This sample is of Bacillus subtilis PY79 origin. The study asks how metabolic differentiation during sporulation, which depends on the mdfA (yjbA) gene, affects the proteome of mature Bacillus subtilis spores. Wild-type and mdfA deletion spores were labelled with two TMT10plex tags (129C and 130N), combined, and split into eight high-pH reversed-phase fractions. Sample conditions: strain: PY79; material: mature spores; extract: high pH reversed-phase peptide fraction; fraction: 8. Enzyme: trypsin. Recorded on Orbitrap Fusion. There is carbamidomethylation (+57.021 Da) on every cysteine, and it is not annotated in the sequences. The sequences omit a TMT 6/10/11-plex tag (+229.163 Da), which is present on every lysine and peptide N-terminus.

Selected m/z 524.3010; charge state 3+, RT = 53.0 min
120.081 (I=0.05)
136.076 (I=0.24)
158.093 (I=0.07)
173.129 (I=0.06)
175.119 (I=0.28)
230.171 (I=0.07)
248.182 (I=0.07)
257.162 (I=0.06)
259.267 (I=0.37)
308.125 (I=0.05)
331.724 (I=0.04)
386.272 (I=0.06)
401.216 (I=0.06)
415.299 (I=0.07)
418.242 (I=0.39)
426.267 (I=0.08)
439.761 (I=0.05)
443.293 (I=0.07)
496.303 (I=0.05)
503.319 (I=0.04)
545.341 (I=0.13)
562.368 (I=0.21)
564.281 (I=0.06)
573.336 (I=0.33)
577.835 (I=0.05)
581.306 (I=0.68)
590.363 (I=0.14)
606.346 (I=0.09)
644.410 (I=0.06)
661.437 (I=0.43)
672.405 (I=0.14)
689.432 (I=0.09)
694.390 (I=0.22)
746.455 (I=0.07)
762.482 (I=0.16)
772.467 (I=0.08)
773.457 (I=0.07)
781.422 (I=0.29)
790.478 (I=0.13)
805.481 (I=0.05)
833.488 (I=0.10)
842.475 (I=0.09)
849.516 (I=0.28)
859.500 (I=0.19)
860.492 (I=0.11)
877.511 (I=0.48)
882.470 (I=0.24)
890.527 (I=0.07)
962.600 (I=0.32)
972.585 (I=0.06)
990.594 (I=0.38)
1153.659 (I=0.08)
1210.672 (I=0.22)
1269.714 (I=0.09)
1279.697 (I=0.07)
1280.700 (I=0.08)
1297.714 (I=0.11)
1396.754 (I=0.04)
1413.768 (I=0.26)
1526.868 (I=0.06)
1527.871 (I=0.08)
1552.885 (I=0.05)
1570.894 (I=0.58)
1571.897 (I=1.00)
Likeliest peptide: RGFVTSLYGSVR - 0.99
Elemental formula: C68[13C]4H116N19[15N]O19
Precursor error: -1.2 ppm
Bonds covered: 11 of 11
Protein match: Uncharacterized MFS-type transporter YitG (yitG, Q796Q1)
Position in protein: 342-353
Taxon: Bacillus subtilis
Stretches of unproven order: none
Ion assignments: 175.119 = y1; 418.242 = y4; 581.306 = y5; 694.390 = y6; 781.422 = y7; 882.470 = y8; 386.272 = b1; 443.293 = b2; 590.363 = b3; 689.432 = b4; 790.478 = b5; 877.511 = b6; 990.594 = b7; 1153.659 = b8; 1210.672 = b9; 1297.714 = b10; 158.093 = y1-NH3; 257.162 = y2-NH3; 401.216 = y4-NH3; 564.281 = y5-NH3; 426.267 = b2-NH3; 573.336 = b3-NH3; 672.405 = b4-NH3; 772.467 = b5-H2O; 773.457 = b5-NH3; 859.500 = b6-H2O; 860.492 = b6-NH3; 972.585 = b7-H2O; 1279.697 = b10-H2O; 415.299 = a2; 562.368 = a3; 661.437 = a4; 762.482 = a5; 849.516 = a6; 962.600 = a7; 1269.714 = a10; 1570.894 = precursor; 308.125 = internal YGS; 120.081 = immonium F; 136.076 = immonium Y; 230.171 = intact tag; 1280.700 = b10-H2O M+1; 1571.897 = precursor M+1